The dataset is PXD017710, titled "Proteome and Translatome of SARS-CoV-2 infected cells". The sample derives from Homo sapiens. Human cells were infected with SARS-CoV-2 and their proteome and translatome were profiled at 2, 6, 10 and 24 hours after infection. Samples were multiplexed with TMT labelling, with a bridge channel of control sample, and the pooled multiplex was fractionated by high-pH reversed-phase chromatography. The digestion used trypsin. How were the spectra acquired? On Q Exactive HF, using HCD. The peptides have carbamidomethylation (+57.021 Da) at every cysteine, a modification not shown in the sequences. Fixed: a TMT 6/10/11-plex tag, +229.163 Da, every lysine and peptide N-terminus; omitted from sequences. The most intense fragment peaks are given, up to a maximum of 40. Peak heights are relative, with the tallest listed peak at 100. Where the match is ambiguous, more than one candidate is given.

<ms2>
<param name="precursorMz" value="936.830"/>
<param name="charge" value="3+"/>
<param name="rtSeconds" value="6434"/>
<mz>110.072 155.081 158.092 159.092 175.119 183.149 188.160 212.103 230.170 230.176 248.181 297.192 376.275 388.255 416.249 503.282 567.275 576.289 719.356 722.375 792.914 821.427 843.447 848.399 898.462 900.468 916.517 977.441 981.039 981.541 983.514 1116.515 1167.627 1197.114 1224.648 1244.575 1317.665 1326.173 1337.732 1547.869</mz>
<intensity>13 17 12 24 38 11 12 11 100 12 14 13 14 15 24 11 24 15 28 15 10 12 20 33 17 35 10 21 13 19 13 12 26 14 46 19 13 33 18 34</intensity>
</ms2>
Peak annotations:
y1 +R	175.119
y5	576.289
y8 +PGL	843.447
y9 +G	900.468
y12 +PGL	1167.627
y13 +G	1224.648
y14 +L	1337.732
y16 +PL	1547.869
y18++ +RQ	916.517
y19++ +E	981.039
y23++	1197.114
b1 +W	416.249
b2 +S	503.282
b4 +SE	719.356
b5 +E	848.399
b6 +E	977.441
b7++ +R	567.275
b11++	792.914
b12++ +G	821.427
b14++ +PG	898.462
b16++ +LG	983.514
y1-NH3	158.092
b7-NH3	1116.515
b8-NH3	1244.575
a1	388.255
int. GP	155.081
int. GPG	212.103
W immonium	159.092
intact tag	230.170
y19++ iso1	981.541
Peptide candidates: {"WSSEEERQPLLGPGLGPGLGASWR": 0.99}
Chemical formula: C123[13C]4H195N34[15N]O37; Monoisotopic mass: 2807.4558 Da; Cleavages seen: 15 of 23; Protein: Solute carrier family 49 member 4 (SLC49A4, Q96SL1); Residues: 5-28; Precursor neutral mass: 2807.468 Da; Stretches of unproven order: S3-E4, P9-L10, P13-G14, P17-L19, G20-W23